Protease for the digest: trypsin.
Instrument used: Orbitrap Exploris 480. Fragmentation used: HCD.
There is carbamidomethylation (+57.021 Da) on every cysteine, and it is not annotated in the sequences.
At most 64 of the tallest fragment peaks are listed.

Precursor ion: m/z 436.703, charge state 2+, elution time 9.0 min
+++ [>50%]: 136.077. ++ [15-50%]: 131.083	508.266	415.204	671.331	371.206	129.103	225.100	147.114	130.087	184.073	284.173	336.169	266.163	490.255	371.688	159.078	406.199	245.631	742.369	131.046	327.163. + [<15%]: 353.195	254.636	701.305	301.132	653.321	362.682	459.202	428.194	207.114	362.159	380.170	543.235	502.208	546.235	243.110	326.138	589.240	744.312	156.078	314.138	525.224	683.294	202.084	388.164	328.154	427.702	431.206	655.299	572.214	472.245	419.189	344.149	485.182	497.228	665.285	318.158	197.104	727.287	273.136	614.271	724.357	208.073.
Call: (+43.01)-SAYHSHK (highly likely)
Mods: carbamylation on the N-terminus; Formula: C37H53N13O12; Matched intensity: 73%; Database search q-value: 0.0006; Precursor neutral mass: 871.391 Da; Stretches of unproven order: none
Assignments: 147.114 y1 | 284.173 y2 | 371.206 y3 | 508.266 y4 | 254.636 y4++ | 671.331 y5 | 336.169 y5++ | 742.369 y6 | 371.688 y6++ | 131.046 b1 | 202.084 b2 | 502.208 b4 | 589.240 b5 | 129.103 y1-H2O | 130.087 y1-NH3 | 266.163 y2-H2O | 353.195 y3-H2O | 490.255 y4-H2O | 245.631 y4-H2O++ | 653.321 y5-H2O | 327.163 y5-H2O++ | 724.357 y6-H2O | 362.682 y6-H2O++ | 184.073 b2-H2O | 427.702 parent-H2O++ | 428.194 parent-NH3++ | 197.104 HS-CO internal | 225.100 HS internal | 273.136 YH-CO internal | 301.132 YH internal | 344.149 HSH-H2O internal | 362.159 HSH internal | 388.164 YHS internal | 459.202 AYHS internal | 525.224 YHSH internal | 136.077 imm(Y)